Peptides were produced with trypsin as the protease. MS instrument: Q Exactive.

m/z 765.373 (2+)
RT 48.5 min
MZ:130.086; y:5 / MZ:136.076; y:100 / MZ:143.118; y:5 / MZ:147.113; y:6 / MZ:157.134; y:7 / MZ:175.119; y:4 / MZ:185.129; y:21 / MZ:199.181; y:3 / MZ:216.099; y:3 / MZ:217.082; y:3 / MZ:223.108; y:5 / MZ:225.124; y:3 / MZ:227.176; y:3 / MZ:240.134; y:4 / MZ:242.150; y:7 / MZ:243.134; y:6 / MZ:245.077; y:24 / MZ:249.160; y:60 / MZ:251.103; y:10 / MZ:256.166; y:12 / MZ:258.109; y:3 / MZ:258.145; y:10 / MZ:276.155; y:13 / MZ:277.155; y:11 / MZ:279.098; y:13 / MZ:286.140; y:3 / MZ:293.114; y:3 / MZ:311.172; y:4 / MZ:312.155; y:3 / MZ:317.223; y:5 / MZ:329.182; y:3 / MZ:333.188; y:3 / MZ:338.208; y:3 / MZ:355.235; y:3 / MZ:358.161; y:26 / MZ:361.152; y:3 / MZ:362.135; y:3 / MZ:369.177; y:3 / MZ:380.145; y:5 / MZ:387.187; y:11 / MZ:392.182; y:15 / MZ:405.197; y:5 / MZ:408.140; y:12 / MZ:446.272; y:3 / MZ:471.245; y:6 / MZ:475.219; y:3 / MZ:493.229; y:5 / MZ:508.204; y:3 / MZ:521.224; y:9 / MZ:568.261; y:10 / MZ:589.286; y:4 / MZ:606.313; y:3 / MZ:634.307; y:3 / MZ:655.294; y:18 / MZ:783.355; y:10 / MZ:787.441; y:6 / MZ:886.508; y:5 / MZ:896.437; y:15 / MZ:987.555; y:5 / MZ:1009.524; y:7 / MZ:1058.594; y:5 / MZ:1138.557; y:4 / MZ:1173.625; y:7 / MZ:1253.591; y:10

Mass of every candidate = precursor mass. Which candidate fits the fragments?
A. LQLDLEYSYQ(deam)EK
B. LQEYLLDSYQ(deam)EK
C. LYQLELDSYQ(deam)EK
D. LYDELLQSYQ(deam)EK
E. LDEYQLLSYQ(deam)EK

D, namely LYDELLQSYQ(deam)EK. Totals of matched b and y ions: 7 for A, 6 for B, 7 for C, 14 for D and 8 for E.

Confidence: high, 99%
Annotated peaks:
mz,ion
147.113,y1+
276.155,y2+
405.197,y3+
568.261,y4+
655.294,y5+
783.355,y6+
896.437,y7+
1009.524,y8+
1138.557,y9+
1253.591,y10+
277.155,b2+
392.182,b3+
521.224,b4+
634.307,b5+
130.086,y1-NH3+
258.145,y2-H2O+
387.187,y3-H2O+
249.160,a2+
493.229,a4+
606.313,a5+
199.181,int. LL-CO
216.099,int. QS
217.082,int. DE-CO
223.108,int. SY-CO
225.124,int. EL-H2O
227.176,int. LL
242.150,int. LQ
243.134,int. EL
245.077,int. DE
251.103,int. SY
279.098,int. YD
293.114,int. YQ(deam)
311.172,int. LQS-H2O
329.182,int. LQS
355.235,int. LLQ
358.161,int. DEL
362.135,int. SYQ(deam)-H2O
380.145,int. SYQ(deam)
408.140,int. YDE
471.245,int. DELL
508.204,int. QSYQ(deam)
136.076,immonium Y